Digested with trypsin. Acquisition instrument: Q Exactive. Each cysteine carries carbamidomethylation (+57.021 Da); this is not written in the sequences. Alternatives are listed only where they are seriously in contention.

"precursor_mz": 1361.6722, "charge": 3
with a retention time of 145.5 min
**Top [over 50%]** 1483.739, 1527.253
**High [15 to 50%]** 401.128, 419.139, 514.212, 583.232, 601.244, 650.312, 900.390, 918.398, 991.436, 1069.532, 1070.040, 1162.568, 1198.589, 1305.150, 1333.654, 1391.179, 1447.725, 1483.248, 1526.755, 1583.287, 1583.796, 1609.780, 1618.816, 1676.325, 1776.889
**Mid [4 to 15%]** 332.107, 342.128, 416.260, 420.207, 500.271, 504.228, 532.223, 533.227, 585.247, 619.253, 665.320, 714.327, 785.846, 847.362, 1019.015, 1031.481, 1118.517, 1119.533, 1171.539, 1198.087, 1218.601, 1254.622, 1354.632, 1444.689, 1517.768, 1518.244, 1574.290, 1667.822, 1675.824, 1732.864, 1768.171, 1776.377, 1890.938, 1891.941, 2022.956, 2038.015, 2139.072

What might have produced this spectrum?
- TDDSLSLDALSALGDTLAADTPRPELPEVKPEDMVSEGK | almost certain

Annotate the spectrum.
420.21 y_4, 650.31 y_6, 991.44 y_9, 1119.53 y_10, 1218.60 y_11, 1444.69 y_13, 1019.02 y_18^2+, 1069.53 y_19^2+, 1162.57 y_21^2+, 1198.09 y_22^2+, 1254.62 y_23^2+, 1305.15 y_24^2+, 1391.18 y_26^2+, 1447.73 y_27^2+, 1483.25 y_28^2+, 1526.76 y_29^2+, 1583.29 y_30^2+, 1618.82 y_31^2+, 1676.33 y_32^2+, 1732.86 y_33^2+, 1776.38 y_34^2+, 332.11 b_3, 419.14 b_4, 532.22 b_5, 619.25 b_6, 847.36 b_8, 918.40 b_9, 1031.48 b_10, 1118.52 b_11, 665.32 y_12-18^2+, 1518.24 y_29-17^2+, 1574.29 y_30-18^2+, 1667.82 y_32-17^2+, 401.13 b_4-18, 514.21 b_5-18, 601.24 b_6-18, 714.33 b_7-18, 900.39 b_9-18, 1171.54 b_12-18, 504.23 a_5, 342.13 int PED, 1070.04 y_19^2+ M+1, 1198.59 y_22^2+ M+1, 1483.74 y_28^2+ M+1, 1527.25 y_29^2+ M+1, 1583.80 y_30^2+ M+1, 1776.89 y_34^2+ M+1

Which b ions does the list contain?
b3, b4, b5, b6, b8, b9, b10 and b11.

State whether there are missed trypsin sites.
No.